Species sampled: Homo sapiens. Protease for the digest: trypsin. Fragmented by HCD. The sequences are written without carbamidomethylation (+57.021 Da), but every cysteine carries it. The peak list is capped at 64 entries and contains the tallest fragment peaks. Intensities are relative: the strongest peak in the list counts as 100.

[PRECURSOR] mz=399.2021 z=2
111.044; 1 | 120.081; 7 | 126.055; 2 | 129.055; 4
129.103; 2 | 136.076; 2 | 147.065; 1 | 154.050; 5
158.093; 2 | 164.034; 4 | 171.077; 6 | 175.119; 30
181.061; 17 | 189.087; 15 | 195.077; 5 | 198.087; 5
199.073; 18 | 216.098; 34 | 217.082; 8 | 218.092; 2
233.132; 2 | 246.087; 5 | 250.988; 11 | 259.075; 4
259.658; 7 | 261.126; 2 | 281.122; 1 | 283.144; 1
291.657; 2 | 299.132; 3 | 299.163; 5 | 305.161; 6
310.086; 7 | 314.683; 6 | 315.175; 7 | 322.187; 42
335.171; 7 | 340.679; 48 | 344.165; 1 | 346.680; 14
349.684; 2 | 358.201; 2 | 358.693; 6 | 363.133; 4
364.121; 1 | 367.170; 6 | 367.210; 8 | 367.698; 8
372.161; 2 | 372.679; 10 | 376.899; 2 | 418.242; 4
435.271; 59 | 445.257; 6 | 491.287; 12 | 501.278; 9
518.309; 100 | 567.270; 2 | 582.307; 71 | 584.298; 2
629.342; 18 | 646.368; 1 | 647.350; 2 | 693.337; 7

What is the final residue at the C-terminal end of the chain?
R, arginine.

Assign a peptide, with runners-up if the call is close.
{"SQM(ox)LFR": 0.90}

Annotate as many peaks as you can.
175.119 y1 +R, 322.187 y2 +F, 435.271 y3 +L, 582.307 y4 +M(ox), 291.657 y4(2+), 216.098 b2 +SQ, 363.133 b3 +M(ox), 158.093 y1-NH3, 305.161 y2-NH3, 418.242 y3-NH3, 518.309 y4-CH4SO, 259.658 y4-CH4SO(2+), 283.144 y4-NH3(2+), 646.368 y5-CH4SO, 693.337 y5-NH3, 198.087 b2-H2O, 199.073 b2-NH3, 299.132 b3-CH4SO, 233.132 internal M(ox)L-CO, 261.126 internal M(ox)L, 120.081 F immonium

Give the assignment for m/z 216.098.
Peak m/z 216.098 -> b2: the first 2 residues (SQ), charge 1+.

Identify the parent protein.
Interferon gamma (IFNG, P01579), residues 155 to 160.